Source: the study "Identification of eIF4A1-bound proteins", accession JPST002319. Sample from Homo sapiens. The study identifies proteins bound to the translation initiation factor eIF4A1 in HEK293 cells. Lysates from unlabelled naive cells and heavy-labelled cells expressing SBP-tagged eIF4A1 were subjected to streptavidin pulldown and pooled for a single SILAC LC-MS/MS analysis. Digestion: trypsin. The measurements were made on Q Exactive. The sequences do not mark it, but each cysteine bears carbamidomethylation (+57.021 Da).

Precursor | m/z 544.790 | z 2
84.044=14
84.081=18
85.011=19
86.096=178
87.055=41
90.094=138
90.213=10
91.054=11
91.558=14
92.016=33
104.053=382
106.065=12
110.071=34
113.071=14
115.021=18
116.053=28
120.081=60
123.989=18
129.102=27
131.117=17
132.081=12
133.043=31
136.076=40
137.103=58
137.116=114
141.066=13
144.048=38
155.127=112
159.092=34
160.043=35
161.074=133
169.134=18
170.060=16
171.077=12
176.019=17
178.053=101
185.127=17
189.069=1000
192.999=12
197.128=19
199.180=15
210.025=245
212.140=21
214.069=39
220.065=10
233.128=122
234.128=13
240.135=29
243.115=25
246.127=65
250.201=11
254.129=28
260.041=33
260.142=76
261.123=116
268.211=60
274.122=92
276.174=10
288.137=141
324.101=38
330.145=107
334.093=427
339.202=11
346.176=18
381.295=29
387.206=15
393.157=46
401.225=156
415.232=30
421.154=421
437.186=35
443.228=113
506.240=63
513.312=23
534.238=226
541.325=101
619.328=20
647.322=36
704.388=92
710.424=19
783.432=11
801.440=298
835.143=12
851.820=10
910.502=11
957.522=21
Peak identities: 86.096: imm(L/I), 104.053: imm(M), 133.043: imm(C(cam)), 136.076: imm(Y), 137.116: y1-H2O, 155.127: y1, 161.074: a2, 169.134: int VP-CO, 189.069: b2, 197.128: int VP, 233.128: int PY-CO, 246.127: int CI-CO, 250.201: y2-H2O, 260.142: a3, 261.123: int PY, 268.211: y2, 274.122: int CI, 288.137: b3, 324.101: int YC, 381.295: y3, 387.206: int CII, 401.225: y6²⁺, 421.154: int PYC, 437.186: int YCI, 534.238: int PYCI, 541.325: y4, 647.322: int PYCII, 704.388: y5, 801.440: y6, 957.522: y8
ID: MGVPYCIIK(+8)
Probability: 99%
Alternatives: nothing close
Mods: a heavy SILAC label on K9; Calculated mass: 1087.5650 Da; Matched intensity: 65%; Backbone bonds with an ion: 8 of 8; Taxon: Homo sapiens; Stretches of unproven order: none